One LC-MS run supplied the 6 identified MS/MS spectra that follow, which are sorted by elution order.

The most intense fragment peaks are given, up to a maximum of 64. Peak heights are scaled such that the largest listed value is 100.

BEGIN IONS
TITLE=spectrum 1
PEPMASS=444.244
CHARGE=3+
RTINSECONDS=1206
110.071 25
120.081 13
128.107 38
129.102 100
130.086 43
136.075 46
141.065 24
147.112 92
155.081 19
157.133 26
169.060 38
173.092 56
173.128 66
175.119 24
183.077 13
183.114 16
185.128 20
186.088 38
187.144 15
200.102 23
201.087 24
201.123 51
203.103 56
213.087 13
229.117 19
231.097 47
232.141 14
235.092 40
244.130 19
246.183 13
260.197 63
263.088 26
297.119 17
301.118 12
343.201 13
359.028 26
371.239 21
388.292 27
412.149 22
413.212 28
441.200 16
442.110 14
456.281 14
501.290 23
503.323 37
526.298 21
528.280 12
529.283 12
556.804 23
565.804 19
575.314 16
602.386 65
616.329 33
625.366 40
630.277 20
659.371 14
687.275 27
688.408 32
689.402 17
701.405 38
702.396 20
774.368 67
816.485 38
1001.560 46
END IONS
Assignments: 129.102 is y1-H2O, 130.086 is y1-NH3, 147.112 is y1, 173.128 is a2, 183.114 is b2-H2O, 201.123 is b2, 260.197 is y2, 343.201 is int(VDK), 388.292 is y3, 456.281 is int(VDKI), 501.290 is y9^2, 503.323 is y4, 556.804 is y10-H2O^2, 565.804 is y10^2, 602.386 is y5, 616.329 is y11^2, 630.277 is b6, 816.485 is y7, 1001.560 is y9
Matches:
1) VTEGQDVVDKIK (very high, 99%)
PTMs: none
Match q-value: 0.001
Measured neutral mass: 1329.710 Da

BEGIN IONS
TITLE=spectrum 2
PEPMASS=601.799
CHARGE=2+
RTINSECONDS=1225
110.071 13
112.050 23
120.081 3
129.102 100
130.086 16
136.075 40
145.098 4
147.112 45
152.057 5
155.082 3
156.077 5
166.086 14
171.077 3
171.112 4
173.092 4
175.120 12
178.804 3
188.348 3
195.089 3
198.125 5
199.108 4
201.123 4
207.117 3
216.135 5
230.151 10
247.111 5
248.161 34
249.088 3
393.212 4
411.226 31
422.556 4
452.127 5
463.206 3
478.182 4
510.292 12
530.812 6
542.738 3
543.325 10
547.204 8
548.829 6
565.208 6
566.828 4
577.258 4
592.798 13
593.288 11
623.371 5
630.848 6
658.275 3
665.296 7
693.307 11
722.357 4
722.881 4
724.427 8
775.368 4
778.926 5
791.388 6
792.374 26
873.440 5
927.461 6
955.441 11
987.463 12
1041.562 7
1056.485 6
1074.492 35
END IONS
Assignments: 129.102 is y1-H2O, 130.086 is y1-NH3, 136.075 is imm(Y), 147.112 is y1, 198.125 is b2-H2O, 199.108 is b2-NH3, 216.135 is b2, 230.151 is y2-H2O, 248.161 is y2, 393.212 is y3-H2O, 411.226 is y3, 452.127 is int(SNC(+45.99)T), 463.206 is int(C(+45.99)TLV), 478.182 is int(NC(+45.99)TL), 510.292 is y4, 592.798 is parent-H2O^2, 593.288 is parent-NH3^2, 623.371 is y5, 693.307 is b6, 724.427 is y6, 792.374 is b7, 955.441 is b8, 987.463 is y8, 1056.485 is b9, 1074.492 is y9
Matches:
1) KSNC(+45.99)TLVYTK (very high, 99%)
PTMs: methylthio (MMTS) blocking on C4
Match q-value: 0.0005
Measured neutral mass: 1201.583 Da

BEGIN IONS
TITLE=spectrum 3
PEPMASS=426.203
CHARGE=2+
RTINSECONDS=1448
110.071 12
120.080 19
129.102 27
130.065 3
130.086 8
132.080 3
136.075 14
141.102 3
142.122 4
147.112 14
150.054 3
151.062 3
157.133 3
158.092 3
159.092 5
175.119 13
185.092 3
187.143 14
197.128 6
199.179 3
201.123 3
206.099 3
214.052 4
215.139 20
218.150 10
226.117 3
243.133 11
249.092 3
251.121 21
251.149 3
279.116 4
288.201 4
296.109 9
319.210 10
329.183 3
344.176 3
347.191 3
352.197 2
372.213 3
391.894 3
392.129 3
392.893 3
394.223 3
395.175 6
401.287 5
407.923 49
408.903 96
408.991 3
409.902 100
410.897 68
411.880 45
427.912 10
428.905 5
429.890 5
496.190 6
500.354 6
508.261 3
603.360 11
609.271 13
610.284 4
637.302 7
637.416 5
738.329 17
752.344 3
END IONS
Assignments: 129.102 is y1-H2O, 130.086 is y1-NH3, 147.112 is y1, 201.123 is y2-NH3, 215.139 is a2, 218.150 is y2, 243.133 is b2, 329.183 is y3-H2O, 347.191 is y3, 496.190 is y4, 609.271 is y5
Matches:
1) IELC(+45.99)EAK (high, 90%)
PTMs: methylthio (MMTS) blocking on C4
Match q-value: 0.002
Measured neutral mass: 850.391 Da

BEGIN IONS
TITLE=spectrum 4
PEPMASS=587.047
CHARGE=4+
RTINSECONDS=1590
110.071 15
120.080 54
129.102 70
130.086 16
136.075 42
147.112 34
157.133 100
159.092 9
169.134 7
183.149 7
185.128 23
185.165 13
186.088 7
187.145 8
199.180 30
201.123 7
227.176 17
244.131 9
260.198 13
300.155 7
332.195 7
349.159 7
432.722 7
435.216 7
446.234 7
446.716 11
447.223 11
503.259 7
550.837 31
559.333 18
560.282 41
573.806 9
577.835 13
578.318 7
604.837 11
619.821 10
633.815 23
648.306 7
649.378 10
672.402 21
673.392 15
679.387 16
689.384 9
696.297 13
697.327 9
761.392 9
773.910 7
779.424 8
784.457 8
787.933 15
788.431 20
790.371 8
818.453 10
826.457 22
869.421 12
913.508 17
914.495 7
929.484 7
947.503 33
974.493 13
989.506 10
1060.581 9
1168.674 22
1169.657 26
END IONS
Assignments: 110.071 is imm(H), 120.080 is imm(F), 129.102 is y1-H2O, 130.086 is y1-NH3, 136.075 is imm(Y), 147.112 is y1, 435.216 is y7^2, 446.716 is b8^2, 503.259 is b9^2, 560.282 is y4, 633.815 is b11^2, 696.297 is b6, 697.327 is y5, 869.421 is y7
Matches:
1) RGSEEHPVINFPLATHYSYK (high, 90%)
PTMs: none
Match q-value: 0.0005
Measured neutral mass: 2344.159 Da
Likely interfering peptide: AIYDKPTANIILNGQK, 3+, precursor 587.00. Ions: 185.128 is b2, 332.195 is y3, 446.234 is y4, 672.402 is y6, 974.493 is b9, 1168.674 is y11

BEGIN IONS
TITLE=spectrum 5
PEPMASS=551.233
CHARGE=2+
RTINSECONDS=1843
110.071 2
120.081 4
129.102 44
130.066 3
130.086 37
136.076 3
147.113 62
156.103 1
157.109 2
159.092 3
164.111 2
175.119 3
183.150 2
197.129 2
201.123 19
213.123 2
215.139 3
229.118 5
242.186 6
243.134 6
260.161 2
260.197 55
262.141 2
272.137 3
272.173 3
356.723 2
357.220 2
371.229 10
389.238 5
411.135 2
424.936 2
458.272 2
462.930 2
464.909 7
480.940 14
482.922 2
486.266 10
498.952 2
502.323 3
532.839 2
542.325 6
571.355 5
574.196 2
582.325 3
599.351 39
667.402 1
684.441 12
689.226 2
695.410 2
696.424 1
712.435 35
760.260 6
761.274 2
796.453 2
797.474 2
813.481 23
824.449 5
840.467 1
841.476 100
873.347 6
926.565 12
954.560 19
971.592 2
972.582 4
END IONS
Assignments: 129.102 is y1-H2O, 130.086 is y1-NH3, 136.076 is imm(Y), 147.113 is y1, 201.123 is a2, 229.118 is b2, 262.141 is y2, 411.135 is y3, 574.196 is y4, 689.226 is y5, 760.260 is y6, 873.347 is y7
Matches:
1) DILADYC(+45.99)DK (very high, 99%)
PTMs: methylthio (MMTS) blocking on C7
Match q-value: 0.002
Measured neutral mass: 1100.451 Da

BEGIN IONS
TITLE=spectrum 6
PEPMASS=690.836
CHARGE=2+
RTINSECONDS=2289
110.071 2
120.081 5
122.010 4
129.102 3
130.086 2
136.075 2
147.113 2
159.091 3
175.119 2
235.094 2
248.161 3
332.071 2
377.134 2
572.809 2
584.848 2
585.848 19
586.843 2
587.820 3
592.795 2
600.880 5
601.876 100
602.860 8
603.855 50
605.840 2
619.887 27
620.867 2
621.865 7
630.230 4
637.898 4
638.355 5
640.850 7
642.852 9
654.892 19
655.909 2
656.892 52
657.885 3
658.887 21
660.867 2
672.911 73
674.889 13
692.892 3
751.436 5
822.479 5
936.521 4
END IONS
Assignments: 129.102 is y1-H2O, 130.086 is y1-NH3, 136.075 is imm(Y), 147.113 is y1, 248.161 is y2, 332.071 is b3, 630.230 is b6, 638.355 is y5, 751.436 is y6, 822.479 is y7, 936.521 is y8
Matches:
1) (-17.03)-QAC(+45.99)LNAINYLTK (high, 90%)
PTMs: cyclisation to pyroglutamate on the N-terminus and methylthio (MMTS) blocking on C3
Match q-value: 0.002
Measured neutral mass: 1379.657 Da

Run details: Proteins were subjected to digestion with trypsin. Instrument: Orbitrap Exploris 480 (fragmentation by HCD).